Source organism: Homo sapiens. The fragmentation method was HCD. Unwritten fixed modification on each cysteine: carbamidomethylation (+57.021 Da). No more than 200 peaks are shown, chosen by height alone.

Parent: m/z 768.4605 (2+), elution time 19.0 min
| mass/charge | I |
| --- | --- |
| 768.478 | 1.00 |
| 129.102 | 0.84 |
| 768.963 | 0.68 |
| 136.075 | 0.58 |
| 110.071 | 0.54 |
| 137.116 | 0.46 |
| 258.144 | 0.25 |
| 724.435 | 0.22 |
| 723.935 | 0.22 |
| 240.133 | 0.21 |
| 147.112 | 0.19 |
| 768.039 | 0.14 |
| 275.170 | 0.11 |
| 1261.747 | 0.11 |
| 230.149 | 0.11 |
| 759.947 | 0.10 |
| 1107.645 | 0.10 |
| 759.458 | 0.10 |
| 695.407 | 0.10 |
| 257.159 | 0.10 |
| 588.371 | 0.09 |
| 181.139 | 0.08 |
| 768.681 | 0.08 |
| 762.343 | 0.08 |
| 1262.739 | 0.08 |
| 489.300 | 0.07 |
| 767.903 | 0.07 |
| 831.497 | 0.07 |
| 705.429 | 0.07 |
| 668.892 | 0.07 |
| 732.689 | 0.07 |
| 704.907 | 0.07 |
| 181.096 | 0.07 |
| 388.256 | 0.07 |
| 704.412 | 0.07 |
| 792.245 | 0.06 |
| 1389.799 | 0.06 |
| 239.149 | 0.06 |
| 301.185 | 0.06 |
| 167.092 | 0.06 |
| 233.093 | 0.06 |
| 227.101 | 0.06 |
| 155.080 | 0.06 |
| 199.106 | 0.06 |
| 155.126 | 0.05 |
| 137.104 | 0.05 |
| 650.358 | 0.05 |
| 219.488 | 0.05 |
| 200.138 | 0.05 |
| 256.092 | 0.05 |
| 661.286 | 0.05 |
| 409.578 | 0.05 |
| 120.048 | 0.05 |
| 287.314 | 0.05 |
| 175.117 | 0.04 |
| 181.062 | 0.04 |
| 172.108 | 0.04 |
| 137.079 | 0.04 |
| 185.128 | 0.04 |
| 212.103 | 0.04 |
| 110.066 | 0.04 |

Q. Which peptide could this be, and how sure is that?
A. KATKYLKDVTLQK
Confidence in the match: almost certain

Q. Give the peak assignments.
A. {"129.102": "y1-H2O", "136.075": "Y immonium", "258.144": "y2-NH3", "147.112": "y1", "275.170": "y2", "1261.747": "b11", "759.947": "parent-NH3++", "1107.645": "y9", "759.458": "parent-H2O++", "695.407": "b12++", "257.159": "y2-H2O", "588.371": "y5", "489.300": "y4", "831.497": "y7", "705.429": "b6", "668.892": "y11++", "704.907": "y12++ isotope", "388.256": "y3", "704.412": "y12++", "1389.799": "b12", "301.185": "b3", "200.138": "b2", "137.079": "Y immonium isotope"}

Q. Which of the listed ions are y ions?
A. y1, y2, y3, y4, y5, y7, y9, y11 and y12.

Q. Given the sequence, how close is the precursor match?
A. The deviation from the calculated m/z of 768.4614 is -1.2 ppm.